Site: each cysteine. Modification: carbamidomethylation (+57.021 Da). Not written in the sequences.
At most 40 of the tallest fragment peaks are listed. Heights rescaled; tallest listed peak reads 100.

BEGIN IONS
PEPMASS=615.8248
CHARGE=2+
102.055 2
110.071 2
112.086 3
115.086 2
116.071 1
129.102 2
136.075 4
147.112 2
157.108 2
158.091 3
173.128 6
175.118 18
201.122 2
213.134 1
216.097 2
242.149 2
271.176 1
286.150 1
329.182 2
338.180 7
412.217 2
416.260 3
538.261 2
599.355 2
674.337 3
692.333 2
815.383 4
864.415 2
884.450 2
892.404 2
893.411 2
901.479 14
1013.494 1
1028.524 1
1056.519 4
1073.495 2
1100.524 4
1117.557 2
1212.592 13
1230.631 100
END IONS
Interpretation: ISEAREELQR (almost certain)
PTMs: none | Theoretical neutral mass: 1229.6364 Da | Matched intensity: 76% | Bond coverage: 6 of 9 | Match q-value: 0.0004 | Source protein: ADP-ribosylation factor (DASC09_007570, A0AAV5QFB2) | Residues: 100-109 | Observed mass: 1229.635 Da | Residues whose order the peaks leave open: A4-R5, L8-Q9
Fragment ions:
175.118  y1
416.260  y3
674.337  y5
901.479  y7
1117.557  y9
201.122  b2
815.383  b7
1056.519  b9
157.108  y1-H2O
158.091  y1-NH3
286.150  y2-NH3
884.450  y7-NH3
1013.494  y8-NH3
1100.524  y9-NH3
173.128  a2
1028.524  a9
1230.631  prec
102.055  immonium E
112.086  immonium R-NH3

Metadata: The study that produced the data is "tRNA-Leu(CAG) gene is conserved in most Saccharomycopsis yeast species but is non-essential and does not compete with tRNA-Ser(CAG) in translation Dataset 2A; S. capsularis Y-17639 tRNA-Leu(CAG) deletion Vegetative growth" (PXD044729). Species sampled: Saccharomycopsis capsularis. Conditions of this sample: strain: NRRL Y-17639; genotype: tRNA-Leu(CAG) deletion; material: cells; medium: YPD agar; time: 3 days vegetative growth. The protease used was trypsin. Source instrument: Q Exactive. Fragments with a clear isotope pattern were recalculated as singly charged ions.